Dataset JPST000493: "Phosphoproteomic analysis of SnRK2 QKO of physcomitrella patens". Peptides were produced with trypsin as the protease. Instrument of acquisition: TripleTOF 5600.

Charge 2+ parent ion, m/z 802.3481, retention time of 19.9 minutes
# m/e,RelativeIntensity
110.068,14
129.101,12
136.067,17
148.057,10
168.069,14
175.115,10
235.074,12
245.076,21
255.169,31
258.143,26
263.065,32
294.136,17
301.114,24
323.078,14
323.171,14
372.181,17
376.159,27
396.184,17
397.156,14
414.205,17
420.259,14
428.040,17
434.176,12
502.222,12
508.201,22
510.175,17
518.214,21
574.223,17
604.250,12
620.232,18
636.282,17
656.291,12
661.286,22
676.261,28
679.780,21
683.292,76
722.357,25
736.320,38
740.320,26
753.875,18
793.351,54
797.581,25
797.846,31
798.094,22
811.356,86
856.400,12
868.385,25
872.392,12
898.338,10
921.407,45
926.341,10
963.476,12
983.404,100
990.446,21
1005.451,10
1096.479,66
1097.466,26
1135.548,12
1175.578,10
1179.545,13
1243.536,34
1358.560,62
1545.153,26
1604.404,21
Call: HESDTLGAGDIM[+15.9949]DLN
Estimated confidence: 99%
Mods: oxidation on M12; Formula: C64H102N18O28S; Calculated mass: 1602.6832 Da; Precursor mass error: -0.9 ppm; Share of listed intensity explained: 45%
Explained peaks: int GAGD = 301.114; y4 = 508.201; b13 2+ = 679.780; b6 = 683.292; y6 = 736.320; b7 = 740.320; y7 = 793.351; b8 = 811.356; b9 = 868.385; y9 = 921.407; b10 = 983.404; b11 = 1096.479; y11 = 1135.548; b12 = 1243.536; b13 = 1358.560